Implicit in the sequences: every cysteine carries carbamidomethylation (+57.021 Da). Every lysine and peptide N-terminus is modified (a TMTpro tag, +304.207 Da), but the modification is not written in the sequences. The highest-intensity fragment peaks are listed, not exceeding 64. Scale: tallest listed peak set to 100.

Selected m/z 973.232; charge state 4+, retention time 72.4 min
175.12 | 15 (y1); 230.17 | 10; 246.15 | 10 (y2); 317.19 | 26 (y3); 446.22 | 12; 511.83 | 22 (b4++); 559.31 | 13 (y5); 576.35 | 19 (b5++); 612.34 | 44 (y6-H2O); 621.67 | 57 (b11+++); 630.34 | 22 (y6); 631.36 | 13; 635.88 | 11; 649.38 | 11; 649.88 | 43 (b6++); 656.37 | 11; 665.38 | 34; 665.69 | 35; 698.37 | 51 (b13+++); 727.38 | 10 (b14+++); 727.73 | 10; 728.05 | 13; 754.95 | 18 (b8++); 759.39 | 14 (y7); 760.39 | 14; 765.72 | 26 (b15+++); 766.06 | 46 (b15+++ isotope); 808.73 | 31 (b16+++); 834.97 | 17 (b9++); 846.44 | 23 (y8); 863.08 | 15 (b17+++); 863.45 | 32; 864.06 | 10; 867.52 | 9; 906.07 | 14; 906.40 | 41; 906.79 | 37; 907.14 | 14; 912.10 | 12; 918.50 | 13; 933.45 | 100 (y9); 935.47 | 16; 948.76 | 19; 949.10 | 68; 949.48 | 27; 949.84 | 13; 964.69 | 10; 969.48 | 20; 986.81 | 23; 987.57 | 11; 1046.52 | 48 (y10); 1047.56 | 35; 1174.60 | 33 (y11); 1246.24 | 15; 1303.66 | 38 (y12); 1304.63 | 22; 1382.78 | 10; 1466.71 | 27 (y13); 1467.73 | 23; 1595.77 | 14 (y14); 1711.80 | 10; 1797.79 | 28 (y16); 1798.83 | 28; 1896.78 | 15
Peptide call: AKVDEFPLCGHMVSDEYEQLSSEALEAAR
Confidence: very strong
Other contenders: nothing close
Modifications: only the fixed ones | Calculated monoisotopic mass: 3888.9159 Da | Backbone bonds with an ion: 21 of 28

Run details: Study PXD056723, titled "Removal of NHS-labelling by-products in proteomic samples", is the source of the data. Species listed for the study: Homo sapiens and Bos taurus. Protease used: trypsin. Acquired on Orbitrap Ascend with HCD.